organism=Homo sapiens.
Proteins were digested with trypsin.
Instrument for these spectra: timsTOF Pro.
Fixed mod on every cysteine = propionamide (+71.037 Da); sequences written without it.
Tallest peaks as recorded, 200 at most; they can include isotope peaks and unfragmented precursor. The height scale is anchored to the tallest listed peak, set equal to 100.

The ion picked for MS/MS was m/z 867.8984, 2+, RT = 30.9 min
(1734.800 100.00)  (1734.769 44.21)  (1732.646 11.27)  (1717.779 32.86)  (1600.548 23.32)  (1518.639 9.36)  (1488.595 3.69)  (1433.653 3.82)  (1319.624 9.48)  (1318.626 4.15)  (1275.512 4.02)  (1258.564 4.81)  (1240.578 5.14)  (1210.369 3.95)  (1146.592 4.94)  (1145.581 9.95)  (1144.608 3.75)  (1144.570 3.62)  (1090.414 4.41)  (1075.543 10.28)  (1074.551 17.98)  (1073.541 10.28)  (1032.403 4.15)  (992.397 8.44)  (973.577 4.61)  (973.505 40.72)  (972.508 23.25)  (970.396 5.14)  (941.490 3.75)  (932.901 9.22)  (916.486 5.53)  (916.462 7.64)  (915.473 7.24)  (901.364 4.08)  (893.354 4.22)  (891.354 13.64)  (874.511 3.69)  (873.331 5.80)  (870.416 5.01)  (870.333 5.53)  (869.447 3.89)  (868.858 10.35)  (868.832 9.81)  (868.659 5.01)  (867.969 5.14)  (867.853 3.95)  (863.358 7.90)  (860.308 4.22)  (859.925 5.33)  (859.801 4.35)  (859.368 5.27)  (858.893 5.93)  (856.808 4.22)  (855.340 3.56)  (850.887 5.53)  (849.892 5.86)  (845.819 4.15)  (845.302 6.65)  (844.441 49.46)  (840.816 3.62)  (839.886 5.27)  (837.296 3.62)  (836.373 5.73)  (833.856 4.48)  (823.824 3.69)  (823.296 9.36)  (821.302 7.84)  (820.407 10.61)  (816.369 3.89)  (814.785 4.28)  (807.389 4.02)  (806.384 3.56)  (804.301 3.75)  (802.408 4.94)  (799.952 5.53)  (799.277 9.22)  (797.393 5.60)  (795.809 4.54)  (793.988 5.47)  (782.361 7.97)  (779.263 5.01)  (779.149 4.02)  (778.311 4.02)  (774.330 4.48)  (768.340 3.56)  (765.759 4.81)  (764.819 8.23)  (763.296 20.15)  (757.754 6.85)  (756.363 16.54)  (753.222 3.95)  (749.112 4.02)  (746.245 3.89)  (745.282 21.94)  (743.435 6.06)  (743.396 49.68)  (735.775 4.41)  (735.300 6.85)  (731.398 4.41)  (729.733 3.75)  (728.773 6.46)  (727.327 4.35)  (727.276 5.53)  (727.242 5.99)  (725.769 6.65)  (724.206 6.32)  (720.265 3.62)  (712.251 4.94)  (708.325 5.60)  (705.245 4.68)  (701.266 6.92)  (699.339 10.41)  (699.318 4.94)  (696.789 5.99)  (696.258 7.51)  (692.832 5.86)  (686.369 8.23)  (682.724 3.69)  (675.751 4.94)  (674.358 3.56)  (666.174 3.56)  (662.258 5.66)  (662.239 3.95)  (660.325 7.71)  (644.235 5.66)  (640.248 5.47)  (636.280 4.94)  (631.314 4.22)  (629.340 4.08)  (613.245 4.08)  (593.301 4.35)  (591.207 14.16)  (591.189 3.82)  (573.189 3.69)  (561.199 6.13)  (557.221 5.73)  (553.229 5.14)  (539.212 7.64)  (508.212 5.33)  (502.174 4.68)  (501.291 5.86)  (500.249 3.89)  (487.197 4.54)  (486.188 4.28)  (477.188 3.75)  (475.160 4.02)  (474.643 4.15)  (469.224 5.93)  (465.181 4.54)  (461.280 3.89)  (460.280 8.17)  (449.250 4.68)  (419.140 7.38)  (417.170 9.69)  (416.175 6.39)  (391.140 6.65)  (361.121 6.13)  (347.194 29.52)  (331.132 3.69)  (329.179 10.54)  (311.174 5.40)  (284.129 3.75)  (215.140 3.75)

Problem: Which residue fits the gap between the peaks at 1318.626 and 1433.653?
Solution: The gap comes to 115.027. The residue that fits is aspartate (D), residue mass 115.027.

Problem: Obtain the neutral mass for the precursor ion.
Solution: With 1.00728 as the proton mass, (m/z − 1.00728) × 2 = 1733.782 Da.

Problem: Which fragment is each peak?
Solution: 347.19 = y3, 460.28 = y4, 686.37 = y6, 743.40 = y7, 844.44 = y8, 915.47 = y9, 972.51 = y10, 1073.54 = y11, 1144.57 = y12, 1318.63 = y13, 1433.65 = y14, 417.17 = b4, 591.21 = b5, 662.26 = b6, 763.30 = b7, 891.35 = b9, 992.40 = b10, 1275.51 = b13, 329.18 = y3-H2O, 708.33 = y14-H2O 2+, 284.13 = b3-H2O, 573.19 = b5-H2O, 644.24 = b6-H2O, 745.28 = b7-H2O, 873.33 = b9-H2O, 735.30 = a7, 863.36 = a9, 858.89 = precursor-H2O 2+, 859.37 = precursor-NH3 2+, 1734.80 = precursor, 361.12 = int(DCA), 461.28 = y4 13C

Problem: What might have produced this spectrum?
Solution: ATEDCATGATGPELEAK (almost certain)

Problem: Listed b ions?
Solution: b4, b5, b6, b7, b9, b10 and b13.

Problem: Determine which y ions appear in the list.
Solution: y3, y4, y6, y7, y8, y9, y10, y11, y12, y13 and y14.

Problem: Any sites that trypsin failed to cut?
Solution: None present.

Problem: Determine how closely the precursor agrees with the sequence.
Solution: Error +2.6 ppm vs. calculated m/z 867.8962.